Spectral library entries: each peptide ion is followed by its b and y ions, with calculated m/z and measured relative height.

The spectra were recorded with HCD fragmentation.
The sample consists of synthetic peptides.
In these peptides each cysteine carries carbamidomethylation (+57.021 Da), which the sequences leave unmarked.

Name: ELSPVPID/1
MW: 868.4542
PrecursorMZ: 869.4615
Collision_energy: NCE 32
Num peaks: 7
243.134 8 b2
247.129 5 y2
330.166 9 b3
344.182 100 y3
427.219 5 b4
526.287 8 b5
540.303 10 y5

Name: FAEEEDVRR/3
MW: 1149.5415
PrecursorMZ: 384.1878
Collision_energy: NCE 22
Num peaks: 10
175.119 3 y1
215.648 43 y3 2+
219.113 18 b2
273.161 2 y4 2+
337.683 5 y5 2+
348.155 2 b3
402.204 15 y6 2+
430.288 2 y3
466.725 100 y7 2+
502.244 99 y8 2+

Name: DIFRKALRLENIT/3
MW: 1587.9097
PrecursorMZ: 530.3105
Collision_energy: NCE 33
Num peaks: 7
120.066 19 y1
233.150 1 y2
607.372 1 y10 2+
621.870 11 b10 2+
678.891 100 b11 2+
680.907 3 y11 2+
735.433 13 b12 2+